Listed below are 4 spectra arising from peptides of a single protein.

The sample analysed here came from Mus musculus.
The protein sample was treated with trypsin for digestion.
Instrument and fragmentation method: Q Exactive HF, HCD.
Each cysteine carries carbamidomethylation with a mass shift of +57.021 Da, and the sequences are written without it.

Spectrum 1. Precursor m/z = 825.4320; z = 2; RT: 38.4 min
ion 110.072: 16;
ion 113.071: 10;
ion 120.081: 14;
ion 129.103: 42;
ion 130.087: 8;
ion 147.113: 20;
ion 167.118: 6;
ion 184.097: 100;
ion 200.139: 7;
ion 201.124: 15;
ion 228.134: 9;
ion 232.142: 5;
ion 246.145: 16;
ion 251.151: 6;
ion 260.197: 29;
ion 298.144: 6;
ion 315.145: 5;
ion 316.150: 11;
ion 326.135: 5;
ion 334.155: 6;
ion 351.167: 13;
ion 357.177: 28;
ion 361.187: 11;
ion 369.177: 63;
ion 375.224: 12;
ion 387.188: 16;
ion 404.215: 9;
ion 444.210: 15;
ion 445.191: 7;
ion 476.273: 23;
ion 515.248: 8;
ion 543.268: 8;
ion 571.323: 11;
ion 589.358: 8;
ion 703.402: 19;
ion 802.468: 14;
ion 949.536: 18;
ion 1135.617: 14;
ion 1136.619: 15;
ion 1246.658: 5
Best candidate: ASK(succ)QWFVNITDIK
How sure: 0.99
Assignments:
ion 110.072: 16 none;
ion 113.071: 10 none;
ion 120.081: 14 imm(F);
ion 129.103: 42 y_1-H2O+;
ion 130.087: 8 y_1-NH3+;
ion 147.113: 20 y_1+;
ion 167.118: 6 none;
ion 184.097: 100 none;
ion 200.139: 7 internal-NI-CO;
ion 201.124: 15 none;
ion 228.134: 9 internal-NI;
ion 232.142: 5 none;
ion 246.145: 16 none;
ion 251.151: 6 none;
ion 260.197: 29 y_2+;
ion 298.144: 6 none;
ion 315.145: 5 internal-QW;
ion 316.150: 11 internal-SK(succ);
ion 326.135: 5 none;
ion 334.155: 6 internal-WF;
ion 351.167: 13 none;
ion 357.177: 28 internal-K(succ)Q;
ion 361.187: 11 internal-FVN;
ion 369.177: 63 b_3-H2O+;
ion 375.224: 12 y_3+;
ion 387.188: 16 b_3+;
ion 404.215: 9 none;
ion 444.210: 15 internal-SK(succ)Q;
ion 445.191: 7 none;
ion 476.273: 23 y_4+;
ion 515.248: 8 b_4+;
ion 543.268: 8 none;
ion 571.323: 11 none;
ion 589.358: 8 y_5+;
ion 703.402: 19 y_6+;
ion 802.468: 14 y_7+;
ion 949.536: 18 y_8+;
ion 1135.617: 14 y_9+;
ion 1136.619: 15 y_9+ 13C;
ion 1246.658: 5 y_10-NH3+

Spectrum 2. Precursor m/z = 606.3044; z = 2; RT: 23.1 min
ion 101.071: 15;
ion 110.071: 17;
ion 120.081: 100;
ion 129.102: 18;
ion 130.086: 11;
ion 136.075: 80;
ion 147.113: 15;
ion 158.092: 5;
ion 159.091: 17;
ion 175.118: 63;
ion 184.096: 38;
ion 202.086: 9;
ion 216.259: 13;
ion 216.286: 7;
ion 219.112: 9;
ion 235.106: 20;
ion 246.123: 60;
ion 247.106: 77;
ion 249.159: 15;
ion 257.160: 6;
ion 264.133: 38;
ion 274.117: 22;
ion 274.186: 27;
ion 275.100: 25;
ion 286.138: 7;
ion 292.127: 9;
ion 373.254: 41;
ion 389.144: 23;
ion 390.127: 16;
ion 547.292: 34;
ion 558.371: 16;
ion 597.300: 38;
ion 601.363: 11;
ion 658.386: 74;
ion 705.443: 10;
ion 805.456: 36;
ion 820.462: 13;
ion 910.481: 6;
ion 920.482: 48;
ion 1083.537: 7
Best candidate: QYDFGK(succ)VVR
How sure: 0.99
Assignments:
ion 101.071: 15 a_1+;
ion 110.071: 17 none;
ion 120.081: 100 imm(F);
ion 129.102: 18 none;
ion 130.086: 11 none;
ion 136.075: 80 imm(Y);
ion 147.113: 15 none;
ion 158.092: 5 y_1-NH3+;
ion 159.091: 17 none;
ion 175.118: 63 y_1+;
ion 184.096: 38 none;
ion 202.086: 9 none;
ion 216.259: 13 none;
ion 216.286: 7 none;
ion 219.112: 9 none;
ion 235.106: 20 none;
ion 246.123: 60 none;
ion 247.106: 77 none;
ion 249.159: 15 none;
ion 257.160: 6 y_2-NH3+;
ion 264.133: 38 a_2+;
ion 274.117: 22 b_2-H2O+;
ion 274.186: 27 y_2+;
ion 275.100: 25 b_2-NH3+;
ion 286.138: 7 internal-GK(succ);
ion 292.127: 9 b_2+;
ion 373.254: 41 y_3+;
ion 389.144: 23 b_3-H2O+;
ion 390.127: 16 b_3-NH3+;
ion 547.292: 34 none;
ion 558.371: 16 none;
ion 597.300: 38 precursor-H2O++;
ion 601.363: 11 y_4+;
ion 658.386: 74 y_5+;
ion 705.443: 10 none;
ion 805.456: 36 y_6+;
ion 820.462: 13 none;
ion 910.481: 6 none;
ion 920.482: 48 y_7+;
ion 1083.537: 7 y_8+

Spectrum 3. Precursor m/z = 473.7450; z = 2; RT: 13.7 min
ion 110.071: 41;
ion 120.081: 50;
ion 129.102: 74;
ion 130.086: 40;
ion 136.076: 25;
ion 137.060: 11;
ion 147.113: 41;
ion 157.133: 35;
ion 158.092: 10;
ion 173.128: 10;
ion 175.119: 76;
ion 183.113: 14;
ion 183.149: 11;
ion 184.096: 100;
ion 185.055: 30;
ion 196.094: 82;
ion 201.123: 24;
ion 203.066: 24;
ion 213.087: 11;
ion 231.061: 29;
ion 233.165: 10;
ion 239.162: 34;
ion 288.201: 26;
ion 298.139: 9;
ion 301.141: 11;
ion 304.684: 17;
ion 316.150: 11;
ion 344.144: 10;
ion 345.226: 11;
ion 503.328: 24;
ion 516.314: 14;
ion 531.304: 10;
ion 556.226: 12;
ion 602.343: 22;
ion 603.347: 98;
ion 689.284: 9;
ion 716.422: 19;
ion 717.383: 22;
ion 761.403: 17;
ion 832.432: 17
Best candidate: DDISK(succ)LR
How sure: 0.99
Assignments:
ion 110.071: 41 none;
ion 120.081: 50 none;
ion 129.102: 74 none;
ion 130.086: 40 none;
ion 136.076: 25 none;
ion 137.060: 11 none;
ion 147.113: 41 none;
ion 157.133: 35 none;
ion 158.092: 10 y_1-NH3+;
ion 173.128: 10 none;
ion 175.119: 76 y_1+;
ion 183.113: 14 none;
ion 183.149: 11 none;
ion 184.096: 100 none;
ion 185.055: 30 none;
ion 196.094: 82 none;
ion 201.123: 24 none;
ion 203.066: 24 a_2+;
ion 213.087: 11 none;
ion 231.061: 29 b_2+;
ion 233.165: 10 none;
ion 239.162: 34 none;
ion 288.201: 26 y_2+;
ion 298.139: 9 none;
ion 301.141: 11 none;
ion 304.684: 17 none;
ion 316.150: 11 a_3+;
ion 344.144: 10 b_3+;
ion 345.226: 11 none;
ion 503.328: 24 none;
ion 516.314: 14 y_3+;
ion 531.304: 10 none;
ion 556.226: 12 none;
ion 602.343: 22 none;
ion 603.347: 98 y_4+;
ion 689.284: 9 none;
ion 716.422: 19 y_5+;
ion 717.383: 22 none;
ion 761.403: 17 none;
ion 832.432: 17 none

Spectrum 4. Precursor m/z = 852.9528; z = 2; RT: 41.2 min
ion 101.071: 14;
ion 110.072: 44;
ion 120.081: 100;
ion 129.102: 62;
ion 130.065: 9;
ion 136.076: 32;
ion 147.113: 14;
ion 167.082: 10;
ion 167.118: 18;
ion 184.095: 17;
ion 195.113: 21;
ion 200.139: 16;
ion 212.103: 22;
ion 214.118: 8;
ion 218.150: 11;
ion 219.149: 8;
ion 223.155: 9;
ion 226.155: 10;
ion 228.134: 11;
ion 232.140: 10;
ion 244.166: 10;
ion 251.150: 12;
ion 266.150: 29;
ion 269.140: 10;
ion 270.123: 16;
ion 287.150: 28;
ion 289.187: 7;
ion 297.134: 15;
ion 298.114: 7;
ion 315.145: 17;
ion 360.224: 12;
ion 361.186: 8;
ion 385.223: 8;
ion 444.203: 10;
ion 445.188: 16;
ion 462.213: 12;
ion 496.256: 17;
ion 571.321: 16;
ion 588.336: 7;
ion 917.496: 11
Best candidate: QWFVNITDIK(succ)AAAK
How sure: 0.99
Assignments:
ion 101.071: 14 a_1+;
ion 110.072: 44 none;
ion 120.081: 100 imm(F);
ion 129.102: 62 y_1-H2O+;
ion 130.065: 9 none;
ion 136.076: 32 none;
ion 147.113: 14 y_1+;
ion 167.082: 10 none;
ion 167.118: 18 none;
ion 184.095: 17 none;
ion 195.113: 21 none;
ion 200.139: 16 y_2-H2O+;
ion 212.103: 22 none;
ion 214.118: 8 internal-AAA;
ion 218.150: 11 y_2+;
ion 219.149: 8 none;
ion 223.155: 9 none;
ion 226.155: 10 none;
ion 228.134: 11 none;
ion 232.140: 10 none;
ion 244.166: 10 none;
ion 251.150: 12 none;
ion 266.150: 29 none;
ion 269.140: 10 none;
ion 270.123: 16 none;
ion 287.150: 28 a_2+;
ion 289.187: 7 y_3+;
ion 297.134: 15 b_2-H2O+;
ion 298.114: 7 none;
ion 315.145: 17 b_2+;
ion 360.224: 12 y_4+;
ion 361.186: 8 internal-FVN;
ion 385.223: 8 none;
ion 444.203: 10 b_3-H2O+;
ion 445.188: 16 b_3-NH3+;
ion 462.213: 12 b_3+;
ion 496.256: 17 none;
ion 571.321: 16 none;
ion 588.336: 7 y_5+;
ion 917.496: 11 y_8+

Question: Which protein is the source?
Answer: Isoleucine--tRNA ligase, mitochondrial (Iars2, Q8BIJ6).

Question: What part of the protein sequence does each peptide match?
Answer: ASKQWFVNITDIK (477-489), QWFVNITDIKAAAK (480-493), DDISKLR (721-727), QYDFGKVVR (776-784).

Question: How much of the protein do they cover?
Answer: Coverage = 33/1012 residues = 3%.